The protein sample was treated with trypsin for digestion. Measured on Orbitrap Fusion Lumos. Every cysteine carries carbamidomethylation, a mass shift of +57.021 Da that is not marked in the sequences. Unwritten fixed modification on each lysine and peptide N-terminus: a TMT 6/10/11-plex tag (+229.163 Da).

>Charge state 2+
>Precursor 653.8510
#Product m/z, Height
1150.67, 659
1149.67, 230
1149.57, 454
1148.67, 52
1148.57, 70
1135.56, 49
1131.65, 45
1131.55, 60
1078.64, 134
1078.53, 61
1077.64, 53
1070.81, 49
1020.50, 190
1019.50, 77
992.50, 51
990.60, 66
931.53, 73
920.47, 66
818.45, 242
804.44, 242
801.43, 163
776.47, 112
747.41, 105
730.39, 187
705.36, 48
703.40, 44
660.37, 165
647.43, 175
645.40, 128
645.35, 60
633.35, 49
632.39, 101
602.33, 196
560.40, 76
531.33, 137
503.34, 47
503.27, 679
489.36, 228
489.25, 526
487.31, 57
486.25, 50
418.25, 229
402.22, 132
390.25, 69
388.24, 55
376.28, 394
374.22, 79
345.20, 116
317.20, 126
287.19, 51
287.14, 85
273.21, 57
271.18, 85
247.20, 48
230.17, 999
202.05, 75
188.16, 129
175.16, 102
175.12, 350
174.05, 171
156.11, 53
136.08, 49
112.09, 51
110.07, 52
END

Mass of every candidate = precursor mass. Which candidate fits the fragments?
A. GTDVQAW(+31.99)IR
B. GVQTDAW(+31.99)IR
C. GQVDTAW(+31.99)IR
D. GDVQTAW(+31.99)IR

It's A: GTDVQAW(+31.99)IR. b and y ions with a match: 11 for A, 6 for B, 6 for C and 7 for D.

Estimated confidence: highly likely, 90%
Fragment ions:
immonium R-NH3: 112.09
y1: 175.12
cleaved tag: 230.17
y2-NH3: 271.18
b1: 287.19
b2: 388.24
y3-NH3: 489.25
b3: 503.27
b4: 602.33
y5: 705.36
b5: 730.39
b6: 801.43
y6: 804.44
b7: 1019.50
y8: 1020.50